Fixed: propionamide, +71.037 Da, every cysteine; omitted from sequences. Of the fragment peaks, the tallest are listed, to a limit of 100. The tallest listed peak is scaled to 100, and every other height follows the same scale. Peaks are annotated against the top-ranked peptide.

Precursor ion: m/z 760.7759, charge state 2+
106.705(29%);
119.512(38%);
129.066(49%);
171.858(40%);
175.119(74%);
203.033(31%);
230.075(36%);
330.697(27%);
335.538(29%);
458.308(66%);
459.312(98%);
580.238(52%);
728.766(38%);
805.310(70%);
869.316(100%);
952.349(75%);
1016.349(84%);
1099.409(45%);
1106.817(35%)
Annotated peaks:
- 175.119: y1 +R
- 580.238: y4 +EM(+15.99)E
- 869.316: y6 +CD
- 1016.349: y7 +M(+15.99)
- 129.066: b2 +GA
- 805.310: y6-64
- 952.349: y7-64
Top hit: GANDFM(+15.99)CDEM(+15.99)ER (very likely, 90%)
Monoisotopic mass: 1519.5378 Da
Precursor mass error: -0.3 ppm
Bonds covered: 5 of 11
Protein match: T-complex protein 1 subunit alpha (TCP1, Q32L40)
Location: 379-390
Taxon: Bos taurus
Precursor neutral mass: 1519.537 Da

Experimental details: The sample was obtained from Bos taurus. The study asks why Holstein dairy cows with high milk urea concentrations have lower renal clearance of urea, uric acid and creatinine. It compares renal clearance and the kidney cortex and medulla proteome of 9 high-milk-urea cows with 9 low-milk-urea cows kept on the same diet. Digestion was done with trypsin. Data acquired on Q Exactive HF.